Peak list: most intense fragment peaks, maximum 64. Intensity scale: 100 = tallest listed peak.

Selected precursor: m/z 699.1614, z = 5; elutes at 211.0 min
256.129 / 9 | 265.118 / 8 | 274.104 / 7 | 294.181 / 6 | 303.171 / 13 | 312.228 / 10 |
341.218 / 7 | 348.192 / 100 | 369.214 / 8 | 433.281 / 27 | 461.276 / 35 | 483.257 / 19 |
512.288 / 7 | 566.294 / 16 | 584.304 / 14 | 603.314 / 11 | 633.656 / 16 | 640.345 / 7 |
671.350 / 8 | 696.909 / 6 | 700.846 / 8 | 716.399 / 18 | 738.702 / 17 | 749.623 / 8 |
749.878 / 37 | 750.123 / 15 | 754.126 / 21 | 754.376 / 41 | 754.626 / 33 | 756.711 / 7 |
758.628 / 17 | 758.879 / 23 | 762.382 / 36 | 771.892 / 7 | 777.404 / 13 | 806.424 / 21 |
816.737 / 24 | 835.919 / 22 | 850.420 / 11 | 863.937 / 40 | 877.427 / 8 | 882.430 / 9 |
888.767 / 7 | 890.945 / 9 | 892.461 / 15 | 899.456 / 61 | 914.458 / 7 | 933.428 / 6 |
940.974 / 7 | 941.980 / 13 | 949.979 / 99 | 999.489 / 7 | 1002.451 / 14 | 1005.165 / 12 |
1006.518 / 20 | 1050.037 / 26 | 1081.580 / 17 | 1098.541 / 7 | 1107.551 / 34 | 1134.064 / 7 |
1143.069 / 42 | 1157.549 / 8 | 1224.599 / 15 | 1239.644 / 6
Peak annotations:
ion	m/z
y(2)	294.181
y(4)	512.288
y(5)	640.345
y(6)	777.404
y(7)	914.458
y(9)	1157.549
y(12) 2+	749.878
y(13) 2+	806.424
y(14) 2+	863.937
y(15) 2+	899.456
y(16) 2+	949.979
y(16) 3+	633.656
y(17) 2+	1006.518
y(17) 3+	671.350
y(18) 2+	1050.037
y(19) 2+	1107.551
y(19) 3+	738.702
y(20) 2+	1143.069
y(20) 3+	762.382
y(21) 2+	1224.599
y(21) 3+	816.737
y(22) 3+	850.420
b(3)	348.192
b(4)	461.276
b(7)	716.399
y(15)-NH3 2+	890.945
y(16)-H2O 2+	940.974
y(19)-H2O 2+	1098.541
y(20)-H2O 2+	1134.064
a(4)	433.281
int PGT	256.129
int TY	265.118
int ADS	274.104
int IPGT	369.214
int PGTLN	483.257
int PGTLNT	584.304
Top hit: YALIPGTLNTYADSLTADLVNKENHHQFAFK
Probability: 90%
Other candidates: none
Theoretical neutral mass: 3490.7521 Da | From protein: Glucosidase II subunit alpha (GCS2alpha, Q7KMM4) | Organism: Drosophila melanogaster | Stretches of unproven order: Y1-L3, P5-T7, L8-N9, V20-K22, E23-N24, F28-A29, F30-K31

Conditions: Species: Drosophila melanogaster. The sample: strain: S2R+; material: cells; genotype: control knockdown (lacZ dsRNA). Peptides were generated by digestion with trypsin. Acquired on Q Exactive Plus with HCD.